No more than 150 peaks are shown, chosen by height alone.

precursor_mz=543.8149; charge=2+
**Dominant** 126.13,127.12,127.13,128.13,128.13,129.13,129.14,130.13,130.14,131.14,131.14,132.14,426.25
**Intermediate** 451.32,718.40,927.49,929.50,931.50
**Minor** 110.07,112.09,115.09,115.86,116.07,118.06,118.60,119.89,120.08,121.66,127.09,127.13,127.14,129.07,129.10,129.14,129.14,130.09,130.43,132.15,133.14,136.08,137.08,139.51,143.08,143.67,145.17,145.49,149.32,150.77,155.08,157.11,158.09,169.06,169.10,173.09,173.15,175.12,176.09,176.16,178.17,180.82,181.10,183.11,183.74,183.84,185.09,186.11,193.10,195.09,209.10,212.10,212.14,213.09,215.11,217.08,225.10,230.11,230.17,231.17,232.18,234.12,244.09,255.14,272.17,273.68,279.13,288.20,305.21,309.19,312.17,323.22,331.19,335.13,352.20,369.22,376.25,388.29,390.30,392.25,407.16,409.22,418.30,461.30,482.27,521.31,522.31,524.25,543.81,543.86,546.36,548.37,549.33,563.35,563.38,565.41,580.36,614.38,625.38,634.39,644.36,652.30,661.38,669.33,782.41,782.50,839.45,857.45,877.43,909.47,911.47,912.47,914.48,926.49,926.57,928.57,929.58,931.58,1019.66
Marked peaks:
  175.12 y1 +R
  272.17 y2 +P
  369.22 y3 +P
  426.25 y4 +G
  669.33 y6 +QD
  418.30 b1 +[+304.2071]-L
  546.36 b2 +Q
  661.38 b3 +D
  718.40 b4 +G
  157.11 y1-H2O
  158.09 y1-NH3
  255.14 y2-NH3
  352.20 y3-NH3
  409.22 y4-NH3
  524.25 y5-NH3
  652.30 y6-NH3
  644.36 b3-NH3
  390.30 a1
  543.81 parent 2+
  112.09 imm. R-NH3
  305.21 cleaved tag
  126.13 reporter ion
  127.12 reporter ion
  127.13 reporter ion
  127.13 reporter ion
  127.14 reporter ion
  128.13 reporter ion
  128.13 reporter ion
  129.13 reporter ion
  129.14 reporter ion
  129.14 reporter ion
  129.14 reporter ion
  130.13 reporter ion
  130.14 reporter ion
  131.14 reporter ion
  131.14 reporter ion
  132.14 reporter ion
  132.15 reporter ion
  133.14 reporter ion
Best candidate: [+304.2071]-LQDGPPR (99%)
Modifications: a TMTpro tag on the N-terminus
Elemental formula: C41[13C]7H80N12[15N]2O14
Theoretical neutral mass: 1085.6154 Da
Share of listed intensity explained: 77%
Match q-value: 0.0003
Residues the ladder does not order: none

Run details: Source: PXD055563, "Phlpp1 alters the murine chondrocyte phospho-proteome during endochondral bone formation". organism=Mus musculus. Proteins were digested with trypsin. MS instrument: Orbitrap Fusion Lumos.